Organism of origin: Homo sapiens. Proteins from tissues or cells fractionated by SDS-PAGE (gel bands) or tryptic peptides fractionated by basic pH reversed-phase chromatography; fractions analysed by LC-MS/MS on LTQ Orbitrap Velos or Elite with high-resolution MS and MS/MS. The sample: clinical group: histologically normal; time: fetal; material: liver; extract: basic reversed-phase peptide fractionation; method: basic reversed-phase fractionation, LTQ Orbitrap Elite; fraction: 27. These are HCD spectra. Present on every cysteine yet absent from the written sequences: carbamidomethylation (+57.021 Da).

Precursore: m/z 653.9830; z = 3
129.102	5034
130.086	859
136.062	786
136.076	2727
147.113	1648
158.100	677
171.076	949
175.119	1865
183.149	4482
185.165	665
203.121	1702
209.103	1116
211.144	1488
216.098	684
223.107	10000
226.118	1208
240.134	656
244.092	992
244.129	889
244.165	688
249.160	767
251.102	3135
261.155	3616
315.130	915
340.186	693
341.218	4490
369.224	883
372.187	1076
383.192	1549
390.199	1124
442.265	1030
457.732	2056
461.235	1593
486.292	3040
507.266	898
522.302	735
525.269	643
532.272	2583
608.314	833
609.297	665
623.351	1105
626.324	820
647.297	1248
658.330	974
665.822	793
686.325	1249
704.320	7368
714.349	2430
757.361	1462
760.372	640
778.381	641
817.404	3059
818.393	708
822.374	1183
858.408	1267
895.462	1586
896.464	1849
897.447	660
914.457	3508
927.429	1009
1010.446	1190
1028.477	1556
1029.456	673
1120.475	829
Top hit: SYINAHATSTPLGDAAENK
P(correct): 0.99
Chemical formula: C83H130N24O31; Monoisotopic mass: 1958.9334 Da; Precursor error: -3.2 ppm; Organism: Homo sapiens; Measured neutral mass: 1958.927 Da; Stretches of unproven order: S1-Y2, I3-H6, S9-T10
Assignments: 147.113 = y1; 261.155 = y2; 390.199 = y3; 461.235 = y4; 532.272 = y5; 647.297 = y6; 704.320 = y7; 817.404 = y8; 914.457 = y9; 457.732 = y9^2; 251.102 = b2; 686.325 = b6; 757.361 = b7; 858.408 = b8; 129.102 = y1-H2O; 130.086 = y1-NH3; 244.129 = y2-NH3; 372.187 = y3-H2O; 927.429 = b9-H2O; 1028.477 = b10-H2O; 1029.456 = b10-NH3; 223.107 = a2; 658.330 = a6; 183.149 = int(PL-CO); 209.103 = int(AH); 211.144 = int(PL); 216.098 = int(EN-CO); 244.092 = int(EN); 315.130 = int(AEN); 383.192 = int(PLGD); 525.269 = int(PLGDAA); 136.076 = imm(Y)